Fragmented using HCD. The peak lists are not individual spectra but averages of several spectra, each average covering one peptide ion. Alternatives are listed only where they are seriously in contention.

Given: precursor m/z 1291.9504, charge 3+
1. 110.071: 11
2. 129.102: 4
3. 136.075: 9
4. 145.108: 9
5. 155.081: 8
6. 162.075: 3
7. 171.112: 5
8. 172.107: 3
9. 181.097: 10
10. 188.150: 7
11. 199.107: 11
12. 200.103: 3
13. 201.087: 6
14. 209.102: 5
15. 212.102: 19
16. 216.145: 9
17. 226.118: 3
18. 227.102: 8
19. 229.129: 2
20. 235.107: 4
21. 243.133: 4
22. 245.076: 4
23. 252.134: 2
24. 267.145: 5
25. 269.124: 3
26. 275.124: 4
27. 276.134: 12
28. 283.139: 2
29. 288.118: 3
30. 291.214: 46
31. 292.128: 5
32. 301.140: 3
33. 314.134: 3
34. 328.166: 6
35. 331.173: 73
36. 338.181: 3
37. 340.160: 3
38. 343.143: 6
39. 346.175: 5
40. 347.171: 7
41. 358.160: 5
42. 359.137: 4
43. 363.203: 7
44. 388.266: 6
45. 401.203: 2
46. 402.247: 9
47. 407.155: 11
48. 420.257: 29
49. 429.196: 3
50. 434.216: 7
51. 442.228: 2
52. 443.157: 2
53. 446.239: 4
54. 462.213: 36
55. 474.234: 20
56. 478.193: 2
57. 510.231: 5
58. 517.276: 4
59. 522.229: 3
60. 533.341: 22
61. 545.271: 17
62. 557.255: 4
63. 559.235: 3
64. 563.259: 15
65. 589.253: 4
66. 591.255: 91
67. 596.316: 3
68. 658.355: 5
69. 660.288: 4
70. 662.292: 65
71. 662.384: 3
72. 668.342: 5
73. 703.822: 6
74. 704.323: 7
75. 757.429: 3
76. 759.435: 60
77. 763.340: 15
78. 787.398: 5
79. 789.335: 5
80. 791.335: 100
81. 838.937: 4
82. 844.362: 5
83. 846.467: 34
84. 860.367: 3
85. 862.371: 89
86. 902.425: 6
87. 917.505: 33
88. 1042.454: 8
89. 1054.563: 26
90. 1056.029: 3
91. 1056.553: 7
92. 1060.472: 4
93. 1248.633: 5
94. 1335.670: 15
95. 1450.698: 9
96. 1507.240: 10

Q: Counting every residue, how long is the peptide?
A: The peptide has 33 residues.

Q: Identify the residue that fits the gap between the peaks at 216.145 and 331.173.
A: Measured gap 115.028 versus residue mass 115.027: a match to aspartate (D).

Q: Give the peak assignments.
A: 291.214 [y1]; 420.257 [y2]; 533.341 [y3]; 662.384 [y4]; 759.435 [y5]; 846.467 [y6]; 917.505 [y7]; 1054.563 [y8]; 596.316 [y9++]; 1248.633 [y10]; 1335.670 [y11]; 668.342 [y11++]; 1450.698 [y12]; 838.937 [y14++]; 1056.029 [y18++]; 216.145 [b1]; 331.173 [b2]; 462.213 [b3]; 591.255 [b4]; 662.292 [b5]; 791.335 [b6]; 862.371 [b7]; 1060.472 [b9]; 402.247 [y2-H2O]; 844.362 [b7-H2O]; 1042.454 [b9-H2O]; 188.150 [a1]; 434.216 [a3]; 563.259 [a4]; 763.340 [a6]; 171.112 [internal PT-CO]; 172.107 [internal QA-CO]; 181.097 [internal PT-H2O]; 199.107 [internal PT]; 200.103 [internal QA]; 201.087 [internal EA]; 209.102 [internal HA]; 227.102 [internal PE]; 235.107 [internal FS]; 243.133 [internal LE]; 245.076 [internal ED]; 275.124 [internal HH]; 276.134 [internal FQ]; 288.118 [internal SAE]; 314.134 [internal SPE]; 328.166 [internal PTF-H2O]; 346.175 [internal PTF]; 347.171 [internal FQA]; 358.160 [internal LED]; 401.203 [internal SAEL]; 429.196 [internal ALED]; 442.228 [internal QALE]; 474.234 [internal PTFQ]; 545.271 [internal PTFQA]; 658.355 [internal PTFQAL]; 110.071 [immonium H]; 145.108 [cleaved tag]

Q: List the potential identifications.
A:
1. [iTRAQ4plex]-ADMEAEAPTFQALEDFSAELIDSGHHASPEIEK[iTRAQ4plex] (prob. 0.99)

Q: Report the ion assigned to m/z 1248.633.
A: You are looking at y10 at m/z 1248.633, which corresponds to the last 10 residues (GHHASPEIEK), charge 1+.

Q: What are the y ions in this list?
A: y1, y2, y3, y4, y5, y6, y7, y8, y9, y10, y11, y12, y14 and y18.

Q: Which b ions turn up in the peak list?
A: b1, b2, b3, b4, b5, b6, b7 and b9.